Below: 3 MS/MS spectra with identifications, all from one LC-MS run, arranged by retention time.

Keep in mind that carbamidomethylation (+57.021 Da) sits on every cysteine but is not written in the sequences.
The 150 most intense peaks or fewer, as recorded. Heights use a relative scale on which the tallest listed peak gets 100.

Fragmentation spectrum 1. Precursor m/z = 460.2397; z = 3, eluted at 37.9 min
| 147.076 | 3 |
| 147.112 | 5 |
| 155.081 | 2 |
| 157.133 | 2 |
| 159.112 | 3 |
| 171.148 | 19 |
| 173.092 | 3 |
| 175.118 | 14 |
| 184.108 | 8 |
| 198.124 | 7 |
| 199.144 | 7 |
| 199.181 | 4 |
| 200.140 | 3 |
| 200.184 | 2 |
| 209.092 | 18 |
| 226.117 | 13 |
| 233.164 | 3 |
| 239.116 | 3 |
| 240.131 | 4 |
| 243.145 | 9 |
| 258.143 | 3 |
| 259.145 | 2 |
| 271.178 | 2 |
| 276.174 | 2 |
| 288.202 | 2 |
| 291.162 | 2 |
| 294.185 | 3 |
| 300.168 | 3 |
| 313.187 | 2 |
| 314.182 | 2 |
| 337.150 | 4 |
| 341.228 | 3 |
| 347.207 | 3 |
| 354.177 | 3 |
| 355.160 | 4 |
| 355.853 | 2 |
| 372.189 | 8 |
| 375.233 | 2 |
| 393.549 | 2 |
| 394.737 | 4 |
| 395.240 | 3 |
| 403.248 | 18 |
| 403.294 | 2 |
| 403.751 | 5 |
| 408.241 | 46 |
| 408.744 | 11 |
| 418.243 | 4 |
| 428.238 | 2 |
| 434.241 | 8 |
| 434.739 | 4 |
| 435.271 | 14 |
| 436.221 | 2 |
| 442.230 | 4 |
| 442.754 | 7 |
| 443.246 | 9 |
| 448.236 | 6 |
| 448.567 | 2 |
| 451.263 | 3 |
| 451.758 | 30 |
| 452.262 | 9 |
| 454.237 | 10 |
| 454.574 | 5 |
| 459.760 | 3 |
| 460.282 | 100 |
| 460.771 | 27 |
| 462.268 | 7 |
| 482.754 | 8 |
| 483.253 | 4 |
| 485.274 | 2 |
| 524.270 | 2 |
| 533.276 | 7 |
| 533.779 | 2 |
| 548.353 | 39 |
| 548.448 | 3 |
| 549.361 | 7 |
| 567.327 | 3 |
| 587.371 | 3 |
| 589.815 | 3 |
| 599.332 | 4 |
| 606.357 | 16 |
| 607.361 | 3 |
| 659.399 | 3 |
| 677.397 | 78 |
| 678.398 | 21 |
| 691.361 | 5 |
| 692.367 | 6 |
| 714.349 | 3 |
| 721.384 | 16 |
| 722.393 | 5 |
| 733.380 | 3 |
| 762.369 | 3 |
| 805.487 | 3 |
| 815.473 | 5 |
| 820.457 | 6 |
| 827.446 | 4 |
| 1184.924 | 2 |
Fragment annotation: 175.118 y1 +R | 375.233 y3 +LS | 462.268 y4 +S | 599.332 y5 +H | 300.168 y5++ | 714.349 y6 +D | 827.446 y7 +I | 482.754 y8++ +H | 533.276 y9++ +T | 355.853 y9+++ | 589.815 y10++ +L | 393.549 y10+++ | 291.162 y5-H2O++ | 524.270 y9-H2O++ | 762.369 b7-H2O | 173.092 a2 | 454.237 precursor-H2O+++ | 454.574 precursor-H2O+++ isotope | 483.253 y8++ isotope | 533.779 y9++ isotope
Hits: {"EALTHIDHSLSR": "90%"}
Precursor neutral mass: 1377.697 Da
Apparently also in the isolation window: NKEIFLR, charge 2, m/z 460.27; its peaks: 243.145 b2 | 288.202 y2 | 372.189 b3 | 435.271 y3 | 485.274 b4 | 548.353 y4 | 677.397 y5

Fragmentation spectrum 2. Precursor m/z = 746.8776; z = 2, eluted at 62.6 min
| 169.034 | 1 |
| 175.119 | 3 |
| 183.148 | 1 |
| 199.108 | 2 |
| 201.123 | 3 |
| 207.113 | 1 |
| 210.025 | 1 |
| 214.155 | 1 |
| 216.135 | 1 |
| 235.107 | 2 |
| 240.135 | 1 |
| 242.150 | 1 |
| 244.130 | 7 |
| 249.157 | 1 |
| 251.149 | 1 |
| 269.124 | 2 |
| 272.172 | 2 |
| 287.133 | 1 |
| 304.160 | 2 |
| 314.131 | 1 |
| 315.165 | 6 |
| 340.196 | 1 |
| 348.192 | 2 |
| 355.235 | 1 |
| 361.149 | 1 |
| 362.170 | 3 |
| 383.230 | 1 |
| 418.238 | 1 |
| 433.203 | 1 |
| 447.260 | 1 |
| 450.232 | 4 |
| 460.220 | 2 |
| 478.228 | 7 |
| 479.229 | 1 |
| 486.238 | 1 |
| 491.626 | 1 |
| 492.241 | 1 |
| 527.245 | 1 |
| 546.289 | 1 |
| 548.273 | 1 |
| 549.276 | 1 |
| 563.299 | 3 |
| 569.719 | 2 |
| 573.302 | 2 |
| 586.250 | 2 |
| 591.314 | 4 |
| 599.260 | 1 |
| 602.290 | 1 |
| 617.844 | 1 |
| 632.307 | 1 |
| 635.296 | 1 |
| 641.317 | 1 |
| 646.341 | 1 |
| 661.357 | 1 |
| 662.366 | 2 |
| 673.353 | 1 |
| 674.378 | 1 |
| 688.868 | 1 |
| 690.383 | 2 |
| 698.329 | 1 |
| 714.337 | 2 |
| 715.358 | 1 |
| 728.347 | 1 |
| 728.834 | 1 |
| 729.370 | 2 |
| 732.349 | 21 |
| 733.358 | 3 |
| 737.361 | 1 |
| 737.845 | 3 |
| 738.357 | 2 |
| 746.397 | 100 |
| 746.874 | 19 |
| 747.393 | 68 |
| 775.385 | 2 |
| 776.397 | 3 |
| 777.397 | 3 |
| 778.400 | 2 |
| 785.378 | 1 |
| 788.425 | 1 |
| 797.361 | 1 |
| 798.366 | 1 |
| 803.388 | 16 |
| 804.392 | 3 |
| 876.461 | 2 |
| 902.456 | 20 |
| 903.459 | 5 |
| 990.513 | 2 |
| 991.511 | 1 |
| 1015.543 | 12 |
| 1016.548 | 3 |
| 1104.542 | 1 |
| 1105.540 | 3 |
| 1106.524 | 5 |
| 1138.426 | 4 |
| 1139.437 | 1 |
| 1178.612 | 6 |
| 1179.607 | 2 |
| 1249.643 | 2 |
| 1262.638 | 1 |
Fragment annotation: 548.273 y6 | 635.296 y7 +S | 732.349 y8 +P | 803.388 y9 +A | 902.456 y10 +V | 1015.543 y11 +I | 1178.612 y12 +Y | 1249.643 y13 +A | 244.130 b3 +SGV | 315.165 b4 +A | 478.228 b5 +Y | 591.314 b6 +I | 690.383 b7 +V | 714.337 y8-H2O | 785.378 y9-H2O | 460.220 b5-H2O | 573.302 b6-H2O | 216.135 a3 | 450.232 a5 | 207.113 AY-CO internal | 235.107 AY internal | 287.133 GSAA internal | 348.192 AYI internal | 447.260 VAYI internal | 479.229 b5 isotope | 733.358 y8 isotope | 804.392 y9 isotope | 903.459 y10 isotope | 1016.548 y11 isotope | 1179.607 y12 isotope
Hits: {"SGVAYIVAPSGSAADK": "90%"}
Precursor neutral mass: 1491.741 Da

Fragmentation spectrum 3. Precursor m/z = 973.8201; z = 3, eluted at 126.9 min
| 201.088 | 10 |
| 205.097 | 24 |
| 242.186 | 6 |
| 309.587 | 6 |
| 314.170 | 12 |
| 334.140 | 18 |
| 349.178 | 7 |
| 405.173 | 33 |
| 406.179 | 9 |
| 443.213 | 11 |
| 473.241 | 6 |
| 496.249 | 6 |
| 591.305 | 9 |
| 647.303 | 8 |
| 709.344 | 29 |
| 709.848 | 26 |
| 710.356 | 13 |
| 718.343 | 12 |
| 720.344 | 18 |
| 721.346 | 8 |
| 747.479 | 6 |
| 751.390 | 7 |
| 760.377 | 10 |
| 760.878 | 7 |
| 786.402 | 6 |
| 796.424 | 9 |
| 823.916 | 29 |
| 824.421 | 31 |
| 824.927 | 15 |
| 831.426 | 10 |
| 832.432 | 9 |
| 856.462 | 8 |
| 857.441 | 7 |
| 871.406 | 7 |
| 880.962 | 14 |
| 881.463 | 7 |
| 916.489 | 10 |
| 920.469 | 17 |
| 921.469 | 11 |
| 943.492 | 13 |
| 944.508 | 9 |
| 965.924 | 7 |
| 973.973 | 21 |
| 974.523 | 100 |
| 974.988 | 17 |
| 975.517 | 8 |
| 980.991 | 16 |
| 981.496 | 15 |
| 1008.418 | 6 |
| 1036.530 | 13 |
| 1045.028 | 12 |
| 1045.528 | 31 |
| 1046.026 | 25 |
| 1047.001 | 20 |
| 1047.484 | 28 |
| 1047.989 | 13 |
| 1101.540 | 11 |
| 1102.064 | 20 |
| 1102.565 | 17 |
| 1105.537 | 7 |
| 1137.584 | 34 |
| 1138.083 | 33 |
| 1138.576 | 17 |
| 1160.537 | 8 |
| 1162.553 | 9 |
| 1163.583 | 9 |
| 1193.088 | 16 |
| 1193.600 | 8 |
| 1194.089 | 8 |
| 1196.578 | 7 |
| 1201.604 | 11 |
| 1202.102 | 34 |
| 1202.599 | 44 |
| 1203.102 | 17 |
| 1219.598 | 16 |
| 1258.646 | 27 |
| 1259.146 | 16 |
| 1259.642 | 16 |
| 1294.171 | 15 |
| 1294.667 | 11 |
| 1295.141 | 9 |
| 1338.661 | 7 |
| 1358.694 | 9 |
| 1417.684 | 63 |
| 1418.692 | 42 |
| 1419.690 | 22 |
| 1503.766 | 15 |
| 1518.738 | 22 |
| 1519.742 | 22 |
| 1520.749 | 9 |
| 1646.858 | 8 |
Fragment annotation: 349.178 y3 +SSR | 591.305 y5 +EL | 720.344 y6 +E | 920.469 y8 +SL | 1105.537 y10 +GQ | 1162.553 y11 +G | 1219.598 y12 +G | 1417.684 y14 +PT | 709.344 y14++ | 1518.738 y15 +T | 1646.858 y16 +K | 823.916 y16++ | 1045.028 y20++ | 1201.604 y23++ +EAL | 205.097 b2 +GF | 334.140 b3 +E | 405.173 b4 +A | 647.303 b6 +LE | 718.343 b7 +A | 831.426 b8 +L | 1160.537 b11 +EEA | 1036.530 y20-NH3++ | 1193.088 y23-NH3++ | 201.088 EA internal | 242.186 IK internal | 314.170 EAL internal | 443.213 EALE internal | 406.179 b4 isotope | 709.848 y14++ isotope | 710.356 y14++ 2nd isotope | 721.346 y6 isotope | 824.421 y16++ isotope | 824.927 y16++ 2nd isotope | 832.432 b8 isotope | 921.469 y8 isotope | 1418.692 y14 isotope | 1419.690 y14 2nd isotope | 1519.742 y15 isotope | 1520.749 y15 2nd isotope
Hits: {"GFEALEALEEAIKTPTGGGQSLEELSSR": "99%"}
Precursor neutral mass: 2918.438 Da

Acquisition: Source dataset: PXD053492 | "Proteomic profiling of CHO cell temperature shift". In terms of species, the sample is from Cricetulus griseus. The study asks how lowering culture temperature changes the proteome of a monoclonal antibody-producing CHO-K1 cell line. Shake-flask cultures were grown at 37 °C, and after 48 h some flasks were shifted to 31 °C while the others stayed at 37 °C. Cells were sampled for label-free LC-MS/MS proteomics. Digestion was done with trypsin. Acquisition: HCD on Orbitrap Eclipse.